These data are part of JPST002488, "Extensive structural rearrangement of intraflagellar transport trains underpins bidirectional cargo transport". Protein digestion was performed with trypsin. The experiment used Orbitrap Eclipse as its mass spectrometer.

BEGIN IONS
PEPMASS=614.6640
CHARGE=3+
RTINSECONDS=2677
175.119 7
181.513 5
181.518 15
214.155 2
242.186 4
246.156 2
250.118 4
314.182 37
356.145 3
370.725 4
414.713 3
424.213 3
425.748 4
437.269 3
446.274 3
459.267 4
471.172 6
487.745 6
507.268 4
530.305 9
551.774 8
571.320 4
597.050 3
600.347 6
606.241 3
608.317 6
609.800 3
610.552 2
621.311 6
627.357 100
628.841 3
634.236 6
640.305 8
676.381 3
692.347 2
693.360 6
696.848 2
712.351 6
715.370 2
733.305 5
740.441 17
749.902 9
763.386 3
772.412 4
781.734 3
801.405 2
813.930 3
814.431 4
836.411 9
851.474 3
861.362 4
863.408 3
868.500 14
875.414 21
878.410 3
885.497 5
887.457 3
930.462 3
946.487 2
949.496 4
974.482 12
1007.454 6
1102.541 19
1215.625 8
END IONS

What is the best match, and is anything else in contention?
KIPEEDYVQLPANGLR
Probability: 0.99
Next best: nothing close

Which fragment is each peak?
y1 175.119; b2 242.186; y6^2+ 314.182; int PEE 356.145; y7^2+ 370.725; y4 459.267; int PEED 471.172; b8^2+ 487.745; y5 530.305; b9^2+ 551.774; b10^2+ 608.317; y6 627.357; int PEEDY 634.236; b6 712.351; int PEEDYV 733.305; y7 740.441; y8-17 851.474; y8 868.500; b7 875.414; a8 946.487; b8 974.482; b9 1102.541; b10 1215.625
Likely also present: NYPGQANPLTADPGSLAR (3+, m/z 614.64): y2 246.156; y4 446.274; y6 600.347; y7 715.370; y9 887.457